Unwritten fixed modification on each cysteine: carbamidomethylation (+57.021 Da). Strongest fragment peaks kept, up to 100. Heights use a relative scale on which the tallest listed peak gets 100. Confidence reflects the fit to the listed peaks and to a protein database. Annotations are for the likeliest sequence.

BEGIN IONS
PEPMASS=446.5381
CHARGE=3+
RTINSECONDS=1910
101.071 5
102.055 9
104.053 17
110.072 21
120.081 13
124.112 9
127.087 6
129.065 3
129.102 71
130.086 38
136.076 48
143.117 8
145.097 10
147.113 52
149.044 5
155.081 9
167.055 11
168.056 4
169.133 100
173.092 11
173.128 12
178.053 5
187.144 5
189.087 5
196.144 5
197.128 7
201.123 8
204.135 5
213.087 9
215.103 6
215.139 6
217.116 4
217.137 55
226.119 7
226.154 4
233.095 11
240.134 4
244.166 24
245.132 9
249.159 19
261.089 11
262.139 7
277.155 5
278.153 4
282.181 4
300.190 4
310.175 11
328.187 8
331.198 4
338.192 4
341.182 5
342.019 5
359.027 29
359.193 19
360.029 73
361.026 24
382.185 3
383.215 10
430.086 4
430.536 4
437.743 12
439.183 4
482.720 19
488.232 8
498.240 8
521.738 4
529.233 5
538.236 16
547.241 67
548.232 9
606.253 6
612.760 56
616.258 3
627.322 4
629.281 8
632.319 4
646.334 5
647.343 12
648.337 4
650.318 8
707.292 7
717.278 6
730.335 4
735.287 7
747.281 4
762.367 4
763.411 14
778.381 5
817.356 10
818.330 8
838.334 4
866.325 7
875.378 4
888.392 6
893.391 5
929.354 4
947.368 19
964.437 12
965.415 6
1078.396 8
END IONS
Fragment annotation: y1 (147.113) | y2 (262.139) | y3 (359.193) | y5 (606.253) | y7 (893.391) | y8 (964.437) | y8^2+ (482.720) | y9^2+ (547.241) | y10^2+ (612.760) | b2 (245.132) | y1-H2O (129.102) | y1-NH3 (130.086) | y3-H2O (341.182) | y7-H2O (875.378) | y9-H2O^2+ (538.236) | a2 (217.137) | imm E (102.055) | imm M (104.053)
Interpretation: LMEAMRSCPDK
Confidence in the match: 99%
Theoretical neutral mass: 1336.5938 Da
Intensity explained: 36%
Bonds covered: 8 of 10
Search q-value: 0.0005
Protein match: CAP-Gly domain-containing linker protein 2 (CLIP2, Q9UDT6)
Residues: 1010-1020
Order not shown by the fragments: M5-R6, S7-C8

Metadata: The material is from Homo sapiens. Experimental condition: material: brain; extract: sarkosyl-insoluble fraction; clinical group: Parkinson's disease; method: label-free LC-MS/MS, Q Exactive Plus. The protease used was trypsin. Fragmentation by HCD.